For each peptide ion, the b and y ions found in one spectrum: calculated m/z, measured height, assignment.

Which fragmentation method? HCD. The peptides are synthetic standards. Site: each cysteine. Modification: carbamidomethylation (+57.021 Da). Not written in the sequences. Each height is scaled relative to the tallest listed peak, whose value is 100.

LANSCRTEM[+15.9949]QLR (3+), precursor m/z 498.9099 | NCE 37
<peaks>
175.119[83.9] "y_1"
185.128[66.1] "b_2"
288.203[17.0] "y_2"
416.262[20.0] "y_3"
475.248[4.2] "y_7(2+)"
555.263[14.9] "y_8(2+)"
563.297[14.8] "y_4"
598.779[30.5] "y_9(2+)"
655.801[100.0] "y_10(2+)"
691.319[83.4] "y_11(2+)"
692.340[7.8] "y_5"
793.387[13.9] "y_6"
932.425[6.6] "b_8"
</peaks>

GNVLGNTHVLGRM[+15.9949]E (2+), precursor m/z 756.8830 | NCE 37
<peaks>
148.060[0.5] "y_1"
172.072[100.0] "b_2"
271.140[63.4] "b_3"
295.096[2.9] "y_2"
384.224[3.4] "b_4"
429.219[4.5] "y_7(2+)"
441.246[1.5] "b_5"
451.197[1.8] "y_3"
479.742[1.3] "y_8(2+)"
508.218[17.2] "y_4"
536.764[0.6] "y_9(2+)"
555.289[0.4] "b_6"
565.275[5.0] "y_10(2+)"
609.839[1.7] "b_12(2+)"
621.302[21.5] "y_5"
621.817[5.6] "y_11(2+)"
671.351[0.8] "y_12(2+)"
720.371[14.5] "y_6"
857.430[9.6] "y_7"
892.464[4.9] "b_9"
958.477[5.2] "y_8"
1005.548[2.8] "b_10"
1072.520[2.9] "y_9"
1129.542[14.9] "y_10"
1242.626[4.8] "y_11"
</peaks>

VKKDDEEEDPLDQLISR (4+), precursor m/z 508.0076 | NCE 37
<peaks>
175.119[31.5] "y_1"
188.121[1.4] "y_3(2+)"
228.171[5.1] "b_2"
262.151[42.9] "y_2"
293.663[1.6] "b_5(2+)"
375.235[100.0] "y_3"
422.706[3.2] "b_7(2+)"
471.293[5.4] "b_4"
487.227[7.7] "b_8(2+)"
488.319[58.1] "y_4"
544.741[52.3] "b_9(2+)"
586.320[6.9] "b_5"
593.267[14.1] "b_10(2+)"
616.378[29.2] "y_5"
649.809[4.7] "b_11(2+)"
707.323[4.7] "b_12(2+)"
715.362[7.7] "b_6"
731.405[36.1] "y_6"
771.352[1.4] "b_13(2+)"
844.405[4.7] "b_7"
973.447[10.2] "b_8"
1088.474[24.5] "b_9"
1413.638[1.6] "b_12"
</peaks>

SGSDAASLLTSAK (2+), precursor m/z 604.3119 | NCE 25
<peaks>
145.061[15.6] "b_2"
147.113[4.4] "y_1"
218.150[4.3] "y_2"
232.093[18.5] "b_3"
305.182[14.6] "y_3"
347.120[23.2] "b_4"
406.230[27.4] "y_4"
418.157[27.2] "b_5"
431.256[0.6] "y_9(2+)"
488.769[0.4] "y_10(2+)"
489.194[17.2] "b_6"
519.314[23.5] "y_5"
532.285[6.6] "y_11(2+)"
560.796[1.5] "y_12(2+)"
576.226[4.0] "b_7"
632.398[20.8] "y_6"
689.310[4.2] "b_8"
719.430[92.0] "y_7"
790.467[100.0] "y_8"
802.394[4.3] "b_9"
861.504[44.8] "y_9"
903.442[2.4] "b_10"
976.531[30.6] "y_10"
1063.563[11.3] "y_11"
1120.584[1.6] "y_12"
</peaks>

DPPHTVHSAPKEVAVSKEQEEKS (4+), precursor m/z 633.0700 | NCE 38
<peaks>
106.050[45.8] "y_1"
213.087[100.0] "b_2"
234.145[88.9] "y_2"
310.140[16.2] "b_3"
324.161[8.3] "b_6(2+)"
363.187[33.7] "y_3"
392.690[25.8] "b_7(2+)"
436.206[18.8] "b_8(2+)"
439.217[20.1] "y_7(2+)"
471.725[8.0] "b_9(2+)"
482.733[21.4] "y_8(2+)"
492.230[17.0] "y_4"
529.946[30.7] "y_14(3+)"
548.246[9.5] "b_5"
567.786[15.2] "y_10(2+)"
617.320[19.9] "y_11(2+)"
620.289[27.1] "y_5"
637.330[9.5] "b_18(3+)"
647.315[12.3] "b_6"
661.344[9.4] "y_18(3+)"
681.841[15.4] "y_12(2+)"
698.354[8.4] "b_13(2+)"
740.713[15.2] "y_20(3+)"
745.888[14.3] "y_13(2+)"
749.331[46.5] "y_6"
794.415[36.4] "y_14(2+)"
877.426[29.0] "y_7"
941.979[11.3] "y_17(2+)"
964.458[68.5] "y_8"
1063.527[24.9] "y_9"
1134.564[28.8] "y_10"
1233.632[9.0] "y_11"
</peaks>

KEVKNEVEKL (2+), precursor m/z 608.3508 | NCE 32
<peaks>
258.145[21.3] "b_2"
260.197[65.8] "y_2"
357.213[27.1] "b_3"
389.239[18.7] "y_3"
542.803[38.7] "b_9(2+)"
731.393[21.5] "y_6"
827.462[32.9] "b_7"
859.488[26.6] "y_7"
956.505[100.0] "b_8"
958.557[33.2] "y_8"
1087.599[35.9] "y_9"
</peaks>

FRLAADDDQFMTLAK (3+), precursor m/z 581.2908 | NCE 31
<peaks>
147.113[57.3] "y_1"
218.150[42.9] "y_2"
304.177[11.6] "b_2"
331.234[22.2] "y_3"
337.685[12.6] "b_6(2+)"
355.699[6.0] "y_6(2+)"
395.198[16.1] "b_7(2+)"
417.261[8.3] "b_3"
432.282[60.4] "y_4"
452.712[31.1] "b_8(2+)"
488.298[45.8] "b_4"
516.741[7.4] "b_9(2+)"
559.335[45.6] "b_5"
563.322[100.0] "y_5"
590.275[5.8] "b_10(2+)"
674.362[62.8] "b_6"
710.391[96.3] "y_6"
789.389[54.5] "b_7"
838.449[19.7] "y_7"
904.416[50.2] "b_8"
953.476[8.1] "y_8"
1032.474[28.9] "b_9"
1179.543[4.5] "b_10"
</peaks>

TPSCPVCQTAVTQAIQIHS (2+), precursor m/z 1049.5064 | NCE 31
<peaks>
199.108[33.5] "b_2"
243.109[100.0] "y_2"
286.140[8.6] "b_3"
356.193[26.6] "y_3"
446.170[44.7] "b_4"
484.251[33.3] "y_4"
543.223[13.3] "b_5"
597.336[19.1] "y_5"
642.292[29.7] "b_6"
668.373[18.7] "y_6"
826.925[19.4] "y_15(2+)"
897.479[41.2] "y_8"
930.381[11.9] "b_8"
996.547[18.1] "y_9"
1031.428[14.1] "b_9"
1067.584[22.7] "y_10"
1102.466[14.4] "b_10"
1168.632[19.4] "y_11"
1201.534[15.3] "b_11"
1296.691[8.3] "y_12"
1456.721[23.5] "y_13"
1652.842[39.9] "y_15"
</peaks>

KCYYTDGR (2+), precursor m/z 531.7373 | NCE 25
<peaks>
232.140[52.0] "y_2"
289.133[10.5] "b_2"
448.215[7.5] "y_4"
467.690[15.9] "y_7(2+)"
611.278[19.9] "y_5"
774.342[52.7] "y_6"
831.334[46.7] "b_6"
934.372[100.0] "y_7"
</peaks>

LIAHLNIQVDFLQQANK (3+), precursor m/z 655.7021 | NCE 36
<peaks>
147.113[38.5] "y_1"
227.175[73.3] "b_2"
261.156[42.4] "y_2"
331.703[14.2] "b_6(2+)"
332.193[28.6] "y_3"
435.271[33.5] "b_4"
460.251[20.5] "y_4"
548.355[16.2] "b_5"
559.322[12.6] "b_10(2+)"
588.310[27.4] "y_5"
662.398[100.0] "b_6"
701.394[27.6] "y_6"
775.482[52.9] "b_7"
848.462[26.5] "y_7"
869.965[10.0] "y_15(2+)"
903.541[53.3] "b_8"
963.489[45.4] "y_8"
1062.558[29.2] "y_9"
1117.636[13.3] "b_10"
</peaks>